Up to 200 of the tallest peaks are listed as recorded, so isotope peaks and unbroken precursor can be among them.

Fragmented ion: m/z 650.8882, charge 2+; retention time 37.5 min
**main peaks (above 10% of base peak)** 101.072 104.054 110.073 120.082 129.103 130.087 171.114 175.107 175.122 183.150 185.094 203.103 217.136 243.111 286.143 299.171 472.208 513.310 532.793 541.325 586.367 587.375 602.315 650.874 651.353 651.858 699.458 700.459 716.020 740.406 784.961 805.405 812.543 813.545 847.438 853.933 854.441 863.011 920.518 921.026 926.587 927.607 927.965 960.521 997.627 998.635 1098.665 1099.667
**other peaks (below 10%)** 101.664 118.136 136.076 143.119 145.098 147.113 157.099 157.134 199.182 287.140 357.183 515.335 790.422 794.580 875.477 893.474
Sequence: TTTANLLANILR
Confidence: 0.99
Other candidates: nothing close
Calculated monoisotopic mass: 1299.7510 Da; Mass error: +8.3 ppm; Matched intensity: 50%; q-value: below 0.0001; Source protein: Lipid II isoglutaminyl synthase (glutamine-hydrolyzing) subunit MurT (murT, A0A8S0VWB9); Organism: Acididesulfobacillus acetoxydans; Measured neutral mass: 1299.762 Da; Order not fixed by the main ion series: N9-L11
Fragment matches: 175.12 y1+; 515.34 y4+; 586.37 y5+; 699.46 y6+; 812.54 y7+; 926.59 y8+; 997.63 y9+; 1098.67 y10+; 203.10 b2+; 602.32 b6+; 541.33 y10-NH3++; 185.09 b2-H2O+; 286.14 b3-H2O+; 357.18 b4-H2O+; 472.21 b5-NH3+; 175.11 a2+; 287.14 int(TAN); 587.38 y5+ M+1; 700.46 y6+ M+1; 813.55 y7+ M+1; 998.64 y9+ M+1; 1099.67 y10+ M+1

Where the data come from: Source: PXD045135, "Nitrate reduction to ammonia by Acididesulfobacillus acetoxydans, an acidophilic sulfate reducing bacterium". The sample under study is from Acididesulfobacillus acetoxydans. Conditions of this sample: strain: DSM 29876; material: cells; medium: anoxic basal medium with glycerol and yeast extract; time: mid-exponential phase; treatment: nitrate as electron acceptor (20 mM nitrate). Digestion protease: trypsin. Acquisition details: instrument Orbitrap Exploris 480, fragmentation HCD.